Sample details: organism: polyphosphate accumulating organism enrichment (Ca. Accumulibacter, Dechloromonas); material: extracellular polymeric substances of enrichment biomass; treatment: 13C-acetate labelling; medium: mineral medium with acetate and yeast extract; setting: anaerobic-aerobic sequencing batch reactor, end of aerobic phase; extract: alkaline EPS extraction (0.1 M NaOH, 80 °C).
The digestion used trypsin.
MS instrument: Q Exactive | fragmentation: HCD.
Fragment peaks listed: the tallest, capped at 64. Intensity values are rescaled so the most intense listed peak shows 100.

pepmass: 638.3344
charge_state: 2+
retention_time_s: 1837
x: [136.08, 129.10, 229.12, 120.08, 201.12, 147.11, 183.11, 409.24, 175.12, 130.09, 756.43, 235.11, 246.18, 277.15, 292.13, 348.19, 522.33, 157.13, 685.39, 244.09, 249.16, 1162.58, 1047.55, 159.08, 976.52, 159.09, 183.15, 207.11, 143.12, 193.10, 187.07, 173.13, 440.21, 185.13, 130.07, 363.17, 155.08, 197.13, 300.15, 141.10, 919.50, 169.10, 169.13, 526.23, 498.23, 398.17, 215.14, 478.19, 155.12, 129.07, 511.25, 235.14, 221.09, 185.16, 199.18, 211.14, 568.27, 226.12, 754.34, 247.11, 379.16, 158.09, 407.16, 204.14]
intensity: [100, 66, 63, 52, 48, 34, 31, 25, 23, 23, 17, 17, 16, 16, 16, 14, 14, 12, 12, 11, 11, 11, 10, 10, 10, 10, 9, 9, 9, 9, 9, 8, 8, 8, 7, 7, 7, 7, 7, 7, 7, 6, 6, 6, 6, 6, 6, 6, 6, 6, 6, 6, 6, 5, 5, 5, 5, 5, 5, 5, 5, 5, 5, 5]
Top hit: IDAGYAYLYVK
Confidence: 99%
PTMs: none; Elemental formula: C62H90N12O17; Calculated mass: 1274.6547 Da; Error: -0.3 ppm; Explained intensity: 69%; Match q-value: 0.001; Precursor neutral mass: 1274.654 Da
Identified fragments:
y1 147.11
y2 246.18
y3 409.24
y4 522.33
y5 685.39
y6 756.43
y7 919.50
y8 976.52
y9 1047.55
y10 1162.58
b2 229.12
b3 300.15
b7 754.34
y1-H2O 129.10
y1-NH3 130.09
a2 201.12
internal AG 129.07
internal DA-CO 159.08
internal DA 187.07
internal GY-CO 193.10
internal YA-CO 207.11
internal GY 221.09
internal YA 235.11
internal DAG 244.09
internal YL-CO 249.16
internal YL 277.15
internal AGY 292.13
internal AYL 348.19
internal AGYA 363.17
internal YAY 398.17
internal DAGY 407.16
internal YLY 440.21
internal YAYL 511.25
imm. Y 136.08